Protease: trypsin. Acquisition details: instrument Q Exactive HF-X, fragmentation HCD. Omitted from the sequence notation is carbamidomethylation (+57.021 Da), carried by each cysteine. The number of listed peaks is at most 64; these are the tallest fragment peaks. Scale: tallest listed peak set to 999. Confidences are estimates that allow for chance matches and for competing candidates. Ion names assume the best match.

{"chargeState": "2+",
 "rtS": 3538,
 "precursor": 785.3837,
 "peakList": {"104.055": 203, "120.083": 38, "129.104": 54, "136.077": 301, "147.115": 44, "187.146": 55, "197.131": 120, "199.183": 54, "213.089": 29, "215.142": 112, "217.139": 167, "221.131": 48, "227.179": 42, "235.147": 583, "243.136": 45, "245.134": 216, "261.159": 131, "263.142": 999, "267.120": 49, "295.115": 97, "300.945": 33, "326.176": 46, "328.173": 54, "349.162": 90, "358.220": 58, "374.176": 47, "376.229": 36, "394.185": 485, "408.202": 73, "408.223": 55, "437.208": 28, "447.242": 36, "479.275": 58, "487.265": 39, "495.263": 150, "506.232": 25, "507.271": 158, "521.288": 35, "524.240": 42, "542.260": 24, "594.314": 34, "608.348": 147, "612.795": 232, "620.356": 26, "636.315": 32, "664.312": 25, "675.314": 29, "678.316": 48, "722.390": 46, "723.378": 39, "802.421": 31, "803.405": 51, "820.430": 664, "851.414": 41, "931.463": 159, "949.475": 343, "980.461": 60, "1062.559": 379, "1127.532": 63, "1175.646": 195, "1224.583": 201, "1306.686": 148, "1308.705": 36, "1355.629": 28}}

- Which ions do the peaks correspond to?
  imm. M (104.055), imm. F (120.083), y1-18 (129.104), y1 (147.115), a2 (187.146), b2-18 (197.131), b2 (215.142), y3 (261.159), b3-18 (328.173), y4 (447.242), y5 (594.314), y10^2+ (612.795), y11^2+ (678.316), y7 (851.414), y8 (980.461), y9 (1127.532), y10 (1224.583), y11 (1355.629)

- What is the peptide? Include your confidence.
  ITMPFEEQFWGGK [99%]
Probable second peptide in the scan: VYMLIEPDLSFNK (2+, m/z 784.92): b2 (263.142), b3 (394.185), y4 (495.263), b4 (507.271), y5 (608.348), b5 (620.356), y6 (723.378), y7 (820.430), y8 (949.475), y9 (1062.559), y10 (1175.646), y11 (1306.686)